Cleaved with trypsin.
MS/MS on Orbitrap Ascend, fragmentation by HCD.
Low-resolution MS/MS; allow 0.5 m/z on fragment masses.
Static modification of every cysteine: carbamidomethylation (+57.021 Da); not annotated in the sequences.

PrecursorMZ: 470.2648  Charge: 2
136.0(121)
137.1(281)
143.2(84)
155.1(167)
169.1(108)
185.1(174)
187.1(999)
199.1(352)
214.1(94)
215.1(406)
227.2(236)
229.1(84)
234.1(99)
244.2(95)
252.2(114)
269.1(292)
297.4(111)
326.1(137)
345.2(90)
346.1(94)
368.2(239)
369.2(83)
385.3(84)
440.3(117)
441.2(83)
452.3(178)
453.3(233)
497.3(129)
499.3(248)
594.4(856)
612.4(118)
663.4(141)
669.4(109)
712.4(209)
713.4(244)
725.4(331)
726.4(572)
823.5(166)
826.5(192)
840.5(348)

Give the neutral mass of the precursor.
Multiplying (m/z − 1.00728) by 2 gives a neutral mass of 938.515 Da.

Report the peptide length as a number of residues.
A total of 9 residues.

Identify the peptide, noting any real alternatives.
* VNGGLNLSR[+10.0083] - 99%

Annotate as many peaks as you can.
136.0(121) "?"
137.1(281) "?"
143.2(84) "?"
155.1(167) "?"
169.1(108) "?"
185.1(174) "y1"
187.1(999) "?"
199.1(352) "?"
214.1(94) "b2"
215.1(406) "?"
227.2(236) "?"
229.1(84) "?"
234.1(99) "?"
244.2(95) "?"
252.2(114) "?"
269.1(292) "?"
297.4(111) "?"
326.1(137) "?"
345.2(90) "?"
346.1(94) "?"
368.2(239) "?"
369.2(83) "?"
385.3(84) "y3"
440.3(117) "?"
441.2(83) "?"
452.3(178) "?"
453.3(233) "?"
497.3(129) "?"
499.3(248) "y4"
594.4(856) "?"
612.4(118) "y5"
663.4(141) "?"
669.4(109) "y6"
712.4(209) "?"
713.4(244) "?"
725.4(331) "?"
726.4(572) "y7"
823.5(166) "y8-17"
826.5(192) "?"
840.5(348) "y8"

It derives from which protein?
Protein phosphatase 1G (PPM1G, O15355), residues 390 to 398.

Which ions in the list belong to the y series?
y1, y3, y4, y5, y6, y7 and y8.

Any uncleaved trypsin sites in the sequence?
No site was missed.